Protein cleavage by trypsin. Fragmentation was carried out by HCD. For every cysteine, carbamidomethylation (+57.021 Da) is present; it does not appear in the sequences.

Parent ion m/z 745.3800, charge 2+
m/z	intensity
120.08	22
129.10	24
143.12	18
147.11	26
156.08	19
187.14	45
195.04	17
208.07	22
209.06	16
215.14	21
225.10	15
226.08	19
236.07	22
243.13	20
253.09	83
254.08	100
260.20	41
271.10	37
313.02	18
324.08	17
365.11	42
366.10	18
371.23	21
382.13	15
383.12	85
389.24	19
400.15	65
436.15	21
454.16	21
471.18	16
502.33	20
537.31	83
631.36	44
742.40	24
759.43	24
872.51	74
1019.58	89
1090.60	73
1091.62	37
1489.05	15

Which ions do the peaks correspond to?
147.11 [y1] | 260.20 [y2] | 389.24 [y3] | 502.33 [y4] | 631.36 [y5] | 759.43 [y6] | 872.51 [y7] | 1019.58 [y8] | 271.10 [b2] | 400.15 [b3] | 471.18 [b4] | 129.10 [y1-H2O] | 371.23 [y3-H2O] | 742.40 [y6-NH3] | 253.09 [b2-H2O] | 254.08 [b2-NH3] | 382.13 [b3-H2O] | 383.12 [b3-NH3] | 454.16 [b4-NH3] | 215.14 [int. EL-CO] | 243.13 [int. EL] | 120.08 [Imm-F]

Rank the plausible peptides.
(ac)-NNEAFLQELELK (prob. 0.99)

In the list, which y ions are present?
y1, y2, y3, y4, y5, y6, y7 and y8.